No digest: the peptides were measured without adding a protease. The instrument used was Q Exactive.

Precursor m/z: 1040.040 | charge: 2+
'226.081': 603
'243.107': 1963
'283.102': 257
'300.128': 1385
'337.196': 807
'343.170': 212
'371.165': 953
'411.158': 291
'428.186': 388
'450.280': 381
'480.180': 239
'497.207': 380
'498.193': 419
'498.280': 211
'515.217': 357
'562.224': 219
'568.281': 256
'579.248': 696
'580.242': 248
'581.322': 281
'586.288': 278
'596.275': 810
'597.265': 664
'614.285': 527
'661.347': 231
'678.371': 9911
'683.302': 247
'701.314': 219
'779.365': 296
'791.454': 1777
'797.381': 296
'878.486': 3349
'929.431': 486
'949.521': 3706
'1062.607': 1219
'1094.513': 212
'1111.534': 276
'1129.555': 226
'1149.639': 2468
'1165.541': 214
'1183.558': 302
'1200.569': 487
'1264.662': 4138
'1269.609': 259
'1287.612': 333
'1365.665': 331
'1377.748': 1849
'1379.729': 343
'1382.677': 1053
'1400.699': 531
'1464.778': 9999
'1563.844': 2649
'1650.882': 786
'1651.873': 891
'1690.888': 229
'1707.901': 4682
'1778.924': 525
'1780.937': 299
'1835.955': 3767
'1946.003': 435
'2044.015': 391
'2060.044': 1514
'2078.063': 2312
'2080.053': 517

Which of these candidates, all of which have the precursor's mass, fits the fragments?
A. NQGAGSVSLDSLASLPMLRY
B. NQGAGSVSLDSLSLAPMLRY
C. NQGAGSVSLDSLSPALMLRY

The answer is A. b and y ions that find a matching peak: 13 for A, 11 for B and 10 for C.

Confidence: 90%
Annotation: 226.08 b2-NH3+, 243.11 b2+, 283.10 b3-NH3+, 300.13 b3+, 343.17 a4+, 371.17 b4+, 411.16 b5-NH3+, 428.19 b5+, 497.21 b6-H2O+, 498.19 b6-NH3+, 515.22 b6+, 586.29 a7+, 596.28 b7-H2O+, 597.27 b7-NH3+, 614.29 b7+, 683.30 b8-H2O+, 701.31 b8+, 797.38 b9-NH3+, 929.43 b10+, 1111.53 b12-H2O+, 1129.56 b12+, 1183.56 b13-NH3+, 1200.57 b13+, 1269.61 b14-H2O+, 1287.61 b14+, 1382.68 b15-H2O+, 1400.70 b15+, 1651.87 y15+, 1690.89 y16-H2O+